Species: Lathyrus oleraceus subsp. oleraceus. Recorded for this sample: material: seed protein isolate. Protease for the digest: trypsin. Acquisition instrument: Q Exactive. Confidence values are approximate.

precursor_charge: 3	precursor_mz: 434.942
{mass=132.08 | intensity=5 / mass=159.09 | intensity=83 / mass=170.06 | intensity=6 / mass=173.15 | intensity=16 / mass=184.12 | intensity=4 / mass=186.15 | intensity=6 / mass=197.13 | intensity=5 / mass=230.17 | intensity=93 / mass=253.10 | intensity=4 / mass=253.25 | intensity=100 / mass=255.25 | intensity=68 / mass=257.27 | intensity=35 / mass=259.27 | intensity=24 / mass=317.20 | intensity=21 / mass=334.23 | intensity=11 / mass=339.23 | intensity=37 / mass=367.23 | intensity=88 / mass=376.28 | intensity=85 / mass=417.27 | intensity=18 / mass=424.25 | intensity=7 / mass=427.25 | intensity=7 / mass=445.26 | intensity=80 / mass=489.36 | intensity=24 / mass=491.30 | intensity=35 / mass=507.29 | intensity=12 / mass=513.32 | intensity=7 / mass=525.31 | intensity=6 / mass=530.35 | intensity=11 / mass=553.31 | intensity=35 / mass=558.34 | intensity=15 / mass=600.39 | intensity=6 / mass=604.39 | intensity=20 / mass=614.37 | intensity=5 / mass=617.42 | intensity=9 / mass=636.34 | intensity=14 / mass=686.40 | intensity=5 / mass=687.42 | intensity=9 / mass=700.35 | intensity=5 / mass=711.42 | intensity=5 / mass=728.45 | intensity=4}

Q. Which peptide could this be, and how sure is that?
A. (+229.16)-SQIQQLK(+229.16)
Conf.: very high, 99%

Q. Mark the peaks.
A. cleaved tag = 230.17, b1 = 317.20, y1 = 376.28, a2 = 417.27, b2-H2O = 427.25, b2 = 445.26, y2 = 489.36, a3 = 530.35, b3 = 558.34, y3-NH3 = 600.39, y3 = 617.42, b4 = 686.40, y4-NH3 = 728.45

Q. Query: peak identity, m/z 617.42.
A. The ion y3 accounts for m/z 617.42: the last 3 residues (QLK), charge 1+.